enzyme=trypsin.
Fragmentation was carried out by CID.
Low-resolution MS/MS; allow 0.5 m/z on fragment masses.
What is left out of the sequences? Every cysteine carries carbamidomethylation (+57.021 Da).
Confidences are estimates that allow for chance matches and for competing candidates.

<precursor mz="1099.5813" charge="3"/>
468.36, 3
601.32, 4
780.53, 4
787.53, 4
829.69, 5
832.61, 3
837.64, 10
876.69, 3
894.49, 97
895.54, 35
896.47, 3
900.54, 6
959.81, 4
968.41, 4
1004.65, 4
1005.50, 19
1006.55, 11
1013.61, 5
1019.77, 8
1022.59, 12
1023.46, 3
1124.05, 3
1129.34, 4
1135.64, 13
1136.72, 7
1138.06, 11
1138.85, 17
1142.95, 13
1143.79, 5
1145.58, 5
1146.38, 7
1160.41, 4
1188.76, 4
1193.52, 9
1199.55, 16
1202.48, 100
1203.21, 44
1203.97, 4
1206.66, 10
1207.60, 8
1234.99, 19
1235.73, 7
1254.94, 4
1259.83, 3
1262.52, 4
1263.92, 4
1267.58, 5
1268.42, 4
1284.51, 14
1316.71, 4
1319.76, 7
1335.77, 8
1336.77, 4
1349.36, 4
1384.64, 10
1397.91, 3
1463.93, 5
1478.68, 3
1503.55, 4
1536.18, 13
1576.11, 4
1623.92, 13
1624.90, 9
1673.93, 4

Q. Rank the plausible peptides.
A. LIDSTEAVALFVHLNPLQEALQPEGTTDFK (prob. 99%)

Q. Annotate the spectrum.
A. y15²⁺ 837.64, y8 894.49, y8 isotope 895.54, b9 900.54, y9-NH3 1005.50, y9-NH3 isotope 1006.55, b10 1013.61, y18²⁺ 1019.77, y9 1022.59, y9 isotope 1023.46, y10 1135.64, y10 isotope 1136.72, b21²⁺ 1138.06, y20²⁺ 1142.95, b22-H2O²⁺ or b22-NH3²⁺ 1193.52, y21²⁺ 1199.55, b22²⁺ 1202.48, y11 1206.66, y11 isotope 1207.60, y22²⁺ 1234.99, b12 1259.83, y23²⁺ 1284.51, y24²⁺ 1319.76, y12 1335.77, y12 isotope 1336.77, y25²⁺ 1384.64, y28²⁺ 1536.18, b29²⁺ 1576.11, b15 1623.92, b15 isotope 1624.90, y15 1673.93

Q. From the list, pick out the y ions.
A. y8, y9, y10, y11, y12, y15, y18, y20, y21, y22, y23, y24, y25 and y28.

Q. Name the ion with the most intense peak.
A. The signal at m/z 1202.48 is annotated b22²⁺: the first 22 residues (LIDSTEAVALFVHLNPLQEALQ), charge 2+.

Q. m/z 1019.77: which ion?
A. The ion y18²⁺ accounts for m/z 1019.77: the last 18 residues (HLNPLQEALQPEGTTDFK), charge 2+.